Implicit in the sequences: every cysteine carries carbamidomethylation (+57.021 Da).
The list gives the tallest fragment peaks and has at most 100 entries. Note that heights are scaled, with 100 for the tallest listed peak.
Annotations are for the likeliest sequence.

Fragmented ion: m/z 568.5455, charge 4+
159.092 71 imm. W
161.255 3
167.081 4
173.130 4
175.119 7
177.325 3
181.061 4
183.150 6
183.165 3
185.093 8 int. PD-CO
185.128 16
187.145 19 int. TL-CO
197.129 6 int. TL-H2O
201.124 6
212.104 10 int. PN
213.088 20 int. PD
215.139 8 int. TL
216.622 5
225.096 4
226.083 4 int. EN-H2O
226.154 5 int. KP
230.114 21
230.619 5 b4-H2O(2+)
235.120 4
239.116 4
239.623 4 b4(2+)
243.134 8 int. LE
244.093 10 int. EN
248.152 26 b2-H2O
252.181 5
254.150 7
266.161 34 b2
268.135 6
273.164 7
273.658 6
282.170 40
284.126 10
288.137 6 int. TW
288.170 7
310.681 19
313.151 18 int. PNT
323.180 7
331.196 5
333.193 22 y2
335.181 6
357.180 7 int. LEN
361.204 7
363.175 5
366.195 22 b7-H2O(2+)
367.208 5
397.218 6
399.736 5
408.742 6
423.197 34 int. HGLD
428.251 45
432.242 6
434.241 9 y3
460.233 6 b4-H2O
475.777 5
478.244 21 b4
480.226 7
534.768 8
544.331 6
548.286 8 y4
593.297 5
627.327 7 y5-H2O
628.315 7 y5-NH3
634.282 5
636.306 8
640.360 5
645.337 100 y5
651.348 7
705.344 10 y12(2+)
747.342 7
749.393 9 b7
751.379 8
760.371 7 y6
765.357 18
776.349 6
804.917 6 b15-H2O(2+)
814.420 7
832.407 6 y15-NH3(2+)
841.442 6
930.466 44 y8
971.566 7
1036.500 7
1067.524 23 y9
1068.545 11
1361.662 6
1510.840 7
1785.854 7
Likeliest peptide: HKPDLGTLENVHGLDPNTWK
Reliability: almost certain, 99%
Elemental formula: C101H155N29O31 | Precursor error: +3.7 ppm | Explained intensity: 57% | Precursor neutral mass: 2270.153 Da | Order not shown by the fragments: H1-K2, P3-D4, L5-T7, E9-V11, G13-L14, W19-K20

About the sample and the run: Sample species: Homo sapiens. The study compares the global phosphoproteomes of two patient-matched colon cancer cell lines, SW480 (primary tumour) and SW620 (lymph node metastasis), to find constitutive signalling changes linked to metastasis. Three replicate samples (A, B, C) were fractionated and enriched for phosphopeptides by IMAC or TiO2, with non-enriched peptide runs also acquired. These are HCD spectra.